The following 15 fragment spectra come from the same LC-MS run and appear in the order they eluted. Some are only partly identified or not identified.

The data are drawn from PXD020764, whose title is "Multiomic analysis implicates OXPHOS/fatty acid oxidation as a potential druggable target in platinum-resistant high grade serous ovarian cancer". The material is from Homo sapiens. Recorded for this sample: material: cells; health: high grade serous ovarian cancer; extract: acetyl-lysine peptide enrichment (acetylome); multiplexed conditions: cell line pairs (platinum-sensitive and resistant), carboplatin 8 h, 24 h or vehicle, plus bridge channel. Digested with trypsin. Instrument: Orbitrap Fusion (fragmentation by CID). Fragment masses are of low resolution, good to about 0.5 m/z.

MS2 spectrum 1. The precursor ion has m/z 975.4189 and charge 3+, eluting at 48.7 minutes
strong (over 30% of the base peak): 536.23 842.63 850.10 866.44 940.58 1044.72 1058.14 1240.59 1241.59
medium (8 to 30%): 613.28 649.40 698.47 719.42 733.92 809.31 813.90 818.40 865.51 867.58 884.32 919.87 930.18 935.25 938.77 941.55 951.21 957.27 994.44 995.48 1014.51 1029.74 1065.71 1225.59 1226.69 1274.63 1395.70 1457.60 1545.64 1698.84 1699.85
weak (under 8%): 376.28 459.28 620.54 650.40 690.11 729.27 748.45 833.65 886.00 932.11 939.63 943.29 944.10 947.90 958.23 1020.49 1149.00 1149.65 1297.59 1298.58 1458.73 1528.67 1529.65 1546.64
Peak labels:
376.28 y_1
459.28 b_2-H2O
536.23 y_2
613.28 y_8^2
649.40 y_3
650.40 y_3 M+1
698.47 y_9^2
729.27 b_10^2
733.92 y_10^2
809.31 y_4
813.90 y_11^2
842.63 y_12^2
850.10 b_12^2
866.44 y_5
867.58 y_5 M+1
884.32 b_5
930.18 b_13^2
940.58 y_14^2
994.44 y_6
995.48 y_6 M+1
1029.74 b_15^2
1058.14 b_16^2
1065.71 y_7
1225.59 y_8
1226.69 y_8 M+1
1240.59 b_8
1241.59 b_8 M+1
1274.63 b_19^2
1297.59 b_9
1298.58 b_9 M+1
1395.70 y_9
1457.60 b_10
1458.73 b_10 M+1
1528.67 b_11
1529.65 b_11 M+1
1698.84 b_12
1699.85 b_12 M+1
Candidates:
1. (+229.16)-SC(+57.02)C(+57.02)SC(+57.02)C(+57.02)PVGC(+57.02)AK(+42.01)C(+57.02)AQGC(+57.02)IC(+57.02)K(+229.16) picked at isotope +1 | very strong, 99%

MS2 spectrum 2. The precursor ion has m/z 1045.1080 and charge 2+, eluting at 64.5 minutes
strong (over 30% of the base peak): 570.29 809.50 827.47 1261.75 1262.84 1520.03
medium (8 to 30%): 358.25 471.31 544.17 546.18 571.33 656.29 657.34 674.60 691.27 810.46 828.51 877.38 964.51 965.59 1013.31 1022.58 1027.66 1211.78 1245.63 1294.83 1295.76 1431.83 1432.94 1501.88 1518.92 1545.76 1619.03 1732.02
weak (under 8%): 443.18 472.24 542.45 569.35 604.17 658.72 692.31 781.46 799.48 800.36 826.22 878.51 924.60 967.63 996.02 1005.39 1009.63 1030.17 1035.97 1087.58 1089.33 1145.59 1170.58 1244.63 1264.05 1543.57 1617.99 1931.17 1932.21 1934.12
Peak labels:
358.25 b_1
443.18 a_2
471.31 b_2
542.45 a_3
570.29 b_3
571.33 b_3 M+1
604.17 y_3
657.34 b_4
691.27 y_4
692.31 y_4 M+1
799.48 a_5
809.50 y_13^2 or b_5-H2O
827.47 b_5
828.51 b_5 M+1
877.38 y_6
878.51 y_6 M+1
924.60 b_6
964.51 y_7
965.59 y_7 M+1
1009.63 a_7
1211.78 b_9
1244.63 y_10-NH3
1261.75 y_10
1431.83 y_11
1501.88 y_12-NH3
1518.92 y_12
1617.99 y_13
Candidates:
1. (+229.16)-QLVSK(+42.01)PLSSSVSNNK(+229.16) picked at isotope +1 | very strong, 99%

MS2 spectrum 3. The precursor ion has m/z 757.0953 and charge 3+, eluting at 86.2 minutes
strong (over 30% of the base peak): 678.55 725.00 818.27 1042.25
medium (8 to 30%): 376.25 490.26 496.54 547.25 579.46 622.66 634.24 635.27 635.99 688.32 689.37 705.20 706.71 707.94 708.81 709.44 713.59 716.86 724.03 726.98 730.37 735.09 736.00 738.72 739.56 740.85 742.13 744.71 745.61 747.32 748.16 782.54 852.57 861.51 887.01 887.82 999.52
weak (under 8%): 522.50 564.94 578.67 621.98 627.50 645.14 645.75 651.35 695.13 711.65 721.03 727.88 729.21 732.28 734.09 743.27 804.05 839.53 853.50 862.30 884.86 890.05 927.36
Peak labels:
376.25 y_1
490.26 y_3
547.25 y_4
578.67 b_8^2
634.24 y_5
635.27 b_9^2
688.32 y_6-NH3
695.13 b_4
705.20 y_6
708.81 b_10^2
782.54 b_11^2
818.27 b_12^2
852.57 y_7 or b_13-H2O^2
861.51 b_13^2
890.05 b_14^2
999.52 y_8
Candidates:
1. (+229.16)-RTHAAYNLLFFASGGGK(+229.16) picked at isotope +1 | very strong, 99%

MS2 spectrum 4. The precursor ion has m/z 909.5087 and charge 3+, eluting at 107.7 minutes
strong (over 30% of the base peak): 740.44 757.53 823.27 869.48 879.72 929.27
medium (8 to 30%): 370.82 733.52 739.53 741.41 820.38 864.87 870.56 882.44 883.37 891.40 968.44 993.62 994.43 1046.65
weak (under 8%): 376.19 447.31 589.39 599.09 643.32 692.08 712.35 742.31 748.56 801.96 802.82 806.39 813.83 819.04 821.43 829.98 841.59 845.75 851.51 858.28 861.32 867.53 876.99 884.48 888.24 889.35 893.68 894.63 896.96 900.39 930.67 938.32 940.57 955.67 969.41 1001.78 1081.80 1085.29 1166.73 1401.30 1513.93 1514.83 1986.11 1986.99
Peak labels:
370.82 y_5^2
376.19 y_1
447.31 y_2
643.32 y_4
733.52 b_5
739.53 y_11-H2O^2
740.44 y_5
741.41 y_5 M+1
757.53 b_12^2
813.83 b_13-H2O^2
820.38 b_6
821.43 b_6 M+1
823.27 b_13^2
851.51 y_6-H2O
869.48 y_6
870.56 y_6 M+1
879.72 b_14^2
929.27 b_15^2
968.44 y_7
969.41 y_7 M+1
993.62 b_16^2
1046.65 b_8
1166.73 b_20-H2O^2
1513.93 b_12
1514.83 b_12 M+1
1986.11 b_16
1986.99 b_16 M+1
Candidates:
1. (+229.16)-SVESTSPEPSK(+42.01)IMLVEPPVAK(+229.16) picked at isotope +1 | very strong, 99%

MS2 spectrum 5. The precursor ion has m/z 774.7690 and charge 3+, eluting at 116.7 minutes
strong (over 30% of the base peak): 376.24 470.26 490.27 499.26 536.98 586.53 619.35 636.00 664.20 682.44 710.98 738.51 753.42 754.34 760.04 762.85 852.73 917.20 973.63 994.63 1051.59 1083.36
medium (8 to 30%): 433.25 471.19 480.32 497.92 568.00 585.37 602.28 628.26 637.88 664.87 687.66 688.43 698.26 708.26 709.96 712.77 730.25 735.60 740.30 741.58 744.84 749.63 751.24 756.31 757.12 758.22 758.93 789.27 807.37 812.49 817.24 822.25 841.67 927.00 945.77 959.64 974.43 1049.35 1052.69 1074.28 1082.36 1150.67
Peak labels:
470.26 y_4
480.32 b_7^2
497.92 y_9^2
536.98 b_8^2
585.37 y_5
586.53 b_9^2
636.00 b_10^2
664.20 b_11^2
698.26 y_6
712.77 b_12^2
812.49 b_6 or b_14^2
927.00 b_16^2
959.64 b_7
994.63 y_9
1051.59 y_10
1052.69 y_10 M+1
1074.28 b_19^2
1150.67 y_11
Candidates:
1. (+229.16)-AVGMHSFLVVGPQALDPVVR picked at isotope +1 | strong, 90%

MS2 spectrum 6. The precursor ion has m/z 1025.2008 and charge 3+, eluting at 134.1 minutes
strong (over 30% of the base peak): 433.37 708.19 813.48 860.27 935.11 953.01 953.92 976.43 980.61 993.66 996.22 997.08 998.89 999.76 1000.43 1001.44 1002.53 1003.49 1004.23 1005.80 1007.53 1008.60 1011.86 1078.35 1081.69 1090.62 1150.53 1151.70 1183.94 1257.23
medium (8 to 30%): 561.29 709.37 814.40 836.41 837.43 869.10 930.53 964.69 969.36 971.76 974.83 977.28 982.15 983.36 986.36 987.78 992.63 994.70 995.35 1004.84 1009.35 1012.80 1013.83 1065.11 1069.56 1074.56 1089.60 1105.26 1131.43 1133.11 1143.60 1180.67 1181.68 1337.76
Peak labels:
433.37 y_2
561.29 y_3
708.19 y_4
813.48 b_6
814.40 b_6 M+1
836.41 y_5
869.10 b_14^2
935.11 y_14^2
953.01 b_15-H2O^2
964.69 y_6
976.43 b_7
977.28 b_7 M+1
992.63 y_15^2
1089.60 b_8
1150.53 y_8
1151.70 y_8 M+1
Candidates:
1. (+229.16)-TQLGAIYIDASC(+57.02)LTWEGQQFQGK(+229.16) picked at isotope +1 | moderate, 80%

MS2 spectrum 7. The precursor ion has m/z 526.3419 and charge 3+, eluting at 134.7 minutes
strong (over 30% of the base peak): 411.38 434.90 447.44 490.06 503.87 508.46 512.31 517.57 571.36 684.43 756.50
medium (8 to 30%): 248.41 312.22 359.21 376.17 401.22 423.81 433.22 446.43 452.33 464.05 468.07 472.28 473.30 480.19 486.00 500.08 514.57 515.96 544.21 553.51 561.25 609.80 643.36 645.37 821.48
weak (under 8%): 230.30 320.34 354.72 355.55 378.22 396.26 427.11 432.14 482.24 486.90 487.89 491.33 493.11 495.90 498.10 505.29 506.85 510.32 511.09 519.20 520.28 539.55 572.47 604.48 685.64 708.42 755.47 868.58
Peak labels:
312.22 y_8^3
359.21 y_3
411.38 y_7^2
447.44 b_7^2
468.07 y_8^2
472.28 y_4
503.87 b_8^2
517.57 y_9^2
544.21 b_4
553.51 b_9^2
561.25 y_10^2
571.36 y_5
572.47 y_5 M+1
609.80 b_10^2
643.36 b_5
645.37 b_11^2
684.43 y_6
756.50 b_6
821.48 y_7
Candidates:
1. (+229.16)-LGGSVLHLVLALR | very strong, 99%

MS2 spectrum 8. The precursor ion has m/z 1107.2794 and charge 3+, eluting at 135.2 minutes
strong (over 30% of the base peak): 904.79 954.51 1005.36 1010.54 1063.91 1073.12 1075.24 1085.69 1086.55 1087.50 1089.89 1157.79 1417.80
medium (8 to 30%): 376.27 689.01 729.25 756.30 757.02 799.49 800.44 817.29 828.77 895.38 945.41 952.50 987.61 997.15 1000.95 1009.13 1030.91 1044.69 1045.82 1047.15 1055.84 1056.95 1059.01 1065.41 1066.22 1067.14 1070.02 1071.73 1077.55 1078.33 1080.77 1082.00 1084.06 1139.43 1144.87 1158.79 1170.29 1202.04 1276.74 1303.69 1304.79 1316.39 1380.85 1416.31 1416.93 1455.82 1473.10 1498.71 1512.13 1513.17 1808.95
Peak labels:
376.27 y_1
799.49 b_6
817.29 y_5
895.38 y_14^2
904.79 b_15^2
945.41 y_6 or y_25^3
952.50 y_16^2 or b_8-H2O
1009.13 y_17^2
1044.69 y_7
1073.12 b_19-H2O^2
1082.00 b_19^2
1157.79 y_8
1158.79 y_8 M+1
1303.69 b_10
1316.39 b_23^2
1380.85 b_24^2
1416.31 b_25^2
1455.82 b_12-H2O
1473.10 b_26^2
1512.13 y_12
1513.17 y_12 M+1
1808.95 b_15
Candidates:
1. (+229.16)-AWVGGVGNYK(+42.01)LGGN(+0.98)YGPTVLVQQEALK(+229.16) | moderate, 70%
2. (+229.16)-AWVGGVGN(+0.98)YK(+42.01)LGGNYGPTVLVQQEALK(+229.16) | very weak, 20%

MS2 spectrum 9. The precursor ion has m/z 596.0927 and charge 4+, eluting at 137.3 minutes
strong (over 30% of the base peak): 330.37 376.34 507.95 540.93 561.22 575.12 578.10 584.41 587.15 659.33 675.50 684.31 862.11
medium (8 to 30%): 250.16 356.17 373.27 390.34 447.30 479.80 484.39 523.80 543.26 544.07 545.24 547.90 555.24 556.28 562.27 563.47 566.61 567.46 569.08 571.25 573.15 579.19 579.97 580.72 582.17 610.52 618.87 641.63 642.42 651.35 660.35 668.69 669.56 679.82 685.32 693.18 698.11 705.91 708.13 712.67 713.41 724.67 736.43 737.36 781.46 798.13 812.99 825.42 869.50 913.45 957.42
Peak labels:
330.37 y_4^2
376.34 y_1
447.30 y_2
507.95 y_8^2
584.41 b_9^2
651.35 y_11^2
659.33 y_4
660.35 y_4 M+1
675.50 b_11-H2O^2
684.31 b_11^2
708.13 y_12^2
736.43 y_13^2
862.11 b_15^2
957.42 y_7
Candidates:
1. (+229.16)-AFYSIVGLSSLGAQVPDAK(+229.16) | very strong, 99%

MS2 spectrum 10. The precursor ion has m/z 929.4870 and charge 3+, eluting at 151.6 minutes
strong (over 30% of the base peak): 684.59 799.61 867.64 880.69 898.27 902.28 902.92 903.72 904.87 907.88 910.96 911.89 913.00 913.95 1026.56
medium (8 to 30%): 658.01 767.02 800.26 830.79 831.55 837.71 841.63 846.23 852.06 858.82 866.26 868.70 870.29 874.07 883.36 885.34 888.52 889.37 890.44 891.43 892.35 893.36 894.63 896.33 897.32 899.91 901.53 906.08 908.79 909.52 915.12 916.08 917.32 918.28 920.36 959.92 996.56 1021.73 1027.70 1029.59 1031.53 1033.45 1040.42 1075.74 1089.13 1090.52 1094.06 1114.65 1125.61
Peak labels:
658.01 b_10^2
767.02 b_12^2
831.55 b_13^2
1026.56 y_7
1027.70 y_7 M+1
1075.74 b_18^2
1090.52 b_8
1125.61 y_8
Candidates:
1. (+229.16)-IVVFVDMGHSAFQ(+0.98)VSAC(+57.02)AFNK(+229.16) | strong, 85%
2. (+229.16)-IVVFVDMGHSAFQVSAC(+57.02)AFNK(+229.16) picked at isotope +1 | very weak, 5%
The extra dalton could be deamidation or an isotope peak.

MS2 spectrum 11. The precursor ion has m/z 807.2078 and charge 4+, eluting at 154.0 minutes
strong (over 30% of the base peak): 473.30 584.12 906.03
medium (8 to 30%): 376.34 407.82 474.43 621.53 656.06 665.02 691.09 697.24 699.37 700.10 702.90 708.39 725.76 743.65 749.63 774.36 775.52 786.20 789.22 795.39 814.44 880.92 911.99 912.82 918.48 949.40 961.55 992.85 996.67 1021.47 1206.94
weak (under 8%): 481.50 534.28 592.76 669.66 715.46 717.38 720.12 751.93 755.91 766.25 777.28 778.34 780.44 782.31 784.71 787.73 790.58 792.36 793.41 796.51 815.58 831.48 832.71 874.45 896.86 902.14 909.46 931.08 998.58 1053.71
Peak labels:
376.34 y_1
407.82 y_5^2
473.30 y_2
474.43 y_2 M+1
481.50 y_6^2
699.37 y_4-H2O or b_13-H2O^2
715.46 b_5
717.38 y_4
814.44 y_5
815.58 y_5 M+1
949.40 y_15^2
961.55 y_6
992.85 y_16^2
998.58 b_8
1021.47 y_17^2
1053.71 b_19^2
Candidates:
1. (+229.16)-AVSLDSPVSVGSSPPVK(+42.01)NISAFPMLPK(+229.16) picked at isotope +1 | moderate, 80%
2. (+229.16)-AVSLDSPVSVGSSPPVK(+42.01)N(+0.98)ISAFPMLPK(+229.16) | very weak, 5%
The extra dalton could be deamidation or an isotope peak.

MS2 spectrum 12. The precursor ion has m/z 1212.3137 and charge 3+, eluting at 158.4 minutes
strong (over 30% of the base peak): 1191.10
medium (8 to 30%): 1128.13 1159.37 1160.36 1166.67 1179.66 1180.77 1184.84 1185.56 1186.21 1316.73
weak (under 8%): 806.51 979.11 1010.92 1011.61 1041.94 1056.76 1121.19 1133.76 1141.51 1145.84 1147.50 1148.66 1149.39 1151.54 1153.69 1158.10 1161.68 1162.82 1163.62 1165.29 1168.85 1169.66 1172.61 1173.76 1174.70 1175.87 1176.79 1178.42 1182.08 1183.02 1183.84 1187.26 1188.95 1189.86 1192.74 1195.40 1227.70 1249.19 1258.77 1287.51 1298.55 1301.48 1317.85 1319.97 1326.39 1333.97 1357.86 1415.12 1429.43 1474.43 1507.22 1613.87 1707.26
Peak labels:
806.51 b_5
1159.37 y_19^2
1185.56 b_8-H2O
1316.73 b_9
1317.85 b_9 M+1
1613.87 b_12
Candidates:
1. (+229.16)-QATFEYSFIPAEPM(+15.99)GGRPFGLVINLNYK(+229.16) picked at isotope +1 | weak, 45%

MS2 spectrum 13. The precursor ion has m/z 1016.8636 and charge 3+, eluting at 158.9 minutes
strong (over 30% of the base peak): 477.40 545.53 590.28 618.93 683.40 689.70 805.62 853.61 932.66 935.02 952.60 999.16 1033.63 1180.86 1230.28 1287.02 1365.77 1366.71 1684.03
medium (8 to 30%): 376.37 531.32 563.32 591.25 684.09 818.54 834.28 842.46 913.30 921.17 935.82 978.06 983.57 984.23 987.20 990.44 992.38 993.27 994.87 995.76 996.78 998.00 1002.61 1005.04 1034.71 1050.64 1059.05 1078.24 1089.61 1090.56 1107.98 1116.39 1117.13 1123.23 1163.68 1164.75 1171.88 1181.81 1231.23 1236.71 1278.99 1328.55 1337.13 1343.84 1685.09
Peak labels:
376.37 y_1
477.40 y_2
545.53 b_7^2
563.32 b_3
618.93 b_8^2
683.40 b_9^2
689.70 y_4
805.62 b_5
818.54 y_5
842.46 y_12^2
853.61 b_12^2
932.66 y_6
935.02 b_13^2
952.60 b_6
1033.63 y_7
1034.71 y_7 M+1
1059.05 b_15^2
1089.61 b_7
1090.56 b_7 M+1
1116.39 b_16^2
1163.68 y_8-NH3
1180.86 b_17^2 or y_8
1230.28 b_18^2
1236.71 b_8
1287.02 b_19^2
1337.13 b_20^2
1343.84 y_9
1365.77 b_9
1366.71 b_9 M+1
1684.03 y_12
1685.09 y_12 M+1
Candidates:
1. (+229.16)-SFVLEFHFEPNEYFTNEVLTK(+229.16) | very strong, 99%

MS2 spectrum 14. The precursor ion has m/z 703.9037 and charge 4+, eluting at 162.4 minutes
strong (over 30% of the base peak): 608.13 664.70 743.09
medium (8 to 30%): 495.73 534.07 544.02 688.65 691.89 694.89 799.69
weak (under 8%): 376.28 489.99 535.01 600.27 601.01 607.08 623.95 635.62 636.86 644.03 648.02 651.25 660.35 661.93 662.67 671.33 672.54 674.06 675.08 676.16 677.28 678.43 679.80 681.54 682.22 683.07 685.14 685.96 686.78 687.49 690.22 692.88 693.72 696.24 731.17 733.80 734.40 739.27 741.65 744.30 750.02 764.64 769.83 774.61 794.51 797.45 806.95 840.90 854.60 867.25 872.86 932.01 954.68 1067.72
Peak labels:
376.28 y_1
495.73 y_11^3 or y_6^2
544.02 y_7^2
608.13 b_8^2
664.70 b_9^2
694.89 y_10^2
743.09 y_11^2
799.69 y_12^2
Candidates:
1. (+229.16)-AITYFEIFLPTSLPPELHHK(+229.16) picked at isotope +1 | very strong, 99%

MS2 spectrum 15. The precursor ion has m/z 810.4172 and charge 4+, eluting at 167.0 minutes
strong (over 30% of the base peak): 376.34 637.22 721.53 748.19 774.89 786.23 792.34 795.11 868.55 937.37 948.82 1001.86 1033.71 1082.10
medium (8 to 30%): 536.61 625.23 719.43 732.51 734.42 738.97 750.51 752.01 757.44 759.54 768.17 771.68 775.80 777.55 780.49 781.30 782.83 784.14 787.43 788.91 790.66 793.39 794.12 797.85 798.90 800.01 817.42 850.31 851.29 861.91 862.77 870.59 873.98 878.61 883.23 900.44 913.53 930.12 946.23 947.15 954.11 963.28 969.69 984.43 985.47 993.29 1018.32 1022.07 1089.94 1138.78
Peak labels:
637.22 b_3
721.53 y_17^3
734.42 b_4
748.19 y_12^2
752.01 b_10^2
868.55 y_14^2
937.37 y_15^2
954.11 b_13^2
963.28 b_6
1001.86 y_16^2
Candidates:
1. (+229.16)-DYEPQTIC(+57.02)EHLQYLFALLQNSNRR picked at isotope +1 | strong, 90%